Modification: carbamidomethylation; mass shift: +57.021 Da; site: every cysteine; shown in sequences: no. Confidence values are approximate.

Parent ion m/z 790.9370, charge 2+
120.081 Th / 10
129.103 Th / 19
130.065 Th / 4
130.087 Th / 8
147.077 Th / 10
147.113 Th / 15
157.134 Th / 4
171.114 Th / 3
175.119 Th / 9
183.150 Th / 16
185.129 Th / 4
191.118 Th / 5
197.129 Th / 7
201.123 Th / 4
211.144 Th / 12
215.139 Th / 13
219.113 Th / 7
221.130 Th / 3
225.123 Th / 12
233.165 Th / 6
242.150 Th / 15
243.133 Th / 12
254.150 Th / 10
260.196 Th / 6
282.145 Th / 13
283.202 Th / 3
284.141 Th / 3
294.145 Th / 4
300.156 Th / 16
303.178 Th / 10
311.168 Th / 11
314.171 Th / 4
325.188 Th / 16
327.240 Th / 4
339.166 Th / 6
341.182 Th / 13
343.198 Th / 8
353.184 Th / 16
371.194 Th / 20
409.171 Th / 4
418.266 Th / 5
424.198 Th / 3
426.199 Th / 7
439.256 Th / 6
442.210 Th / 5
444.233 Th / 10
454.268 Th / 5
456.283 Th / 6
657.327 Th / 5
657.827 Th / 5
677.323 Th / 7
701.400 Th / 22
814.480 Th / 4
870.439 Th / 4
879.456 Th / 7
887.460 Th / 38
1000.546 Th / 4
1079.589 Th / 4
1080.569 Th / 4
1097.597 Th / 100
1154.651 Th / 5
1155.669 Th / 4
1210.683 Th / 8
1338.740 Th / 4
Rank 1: ELGALPLPLSASEQR
Probability: 99%
Modifications: none
Chemical formula: C69H117N19O23
Explained intensity: 58%
Bonds covered: 9 of 14
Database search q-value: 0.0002
From protein: t-SNARE coiled-coil homology domain-containing protein (STX12, A0ABI7YZ35)
Position in protein: 83-97
Species: Felis catus
Precursor neutral mass: 1579.859 Da
Residues whose order the peaks leave open: E1-L2, P8-L9, S10-E13
Marked peaks: {"y1": 175.12, "y2": 303.18, "y6": 677.32, "y8": 887.46, "y8 2+": 444.23, "y9": 1000.55, "y10": 1097.60, "y11": 1210.68, "y13": 1338.74, "b2": 243.13, "b3": 300.16, "b4": 371.19, "y8-NH3": 870.44, "y10-H2O": 1079.59, "y10-NH3": 1080.57, "b2-H2O": 225.12, "b3-H2O": 282.15, "b4-H2O": 353.18, "a2": 215.14, "a4": 343.20, "internal-AL-CO": 157.13, "internal-LG": 171.11, "internal-LP-CO": 183.15, "internal-AL": 185.13, "internal-LS": 201.12, "internal-LP": 211.14, "internal-LGA": 242.15}

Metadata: Origin (species): Felis catus. Recorded for this sample: material: brain tissue; health: healthy. Proteins were proteolysed with trypsin. Acquisition details: instrument Q Exactive HF, fragmentation HCD.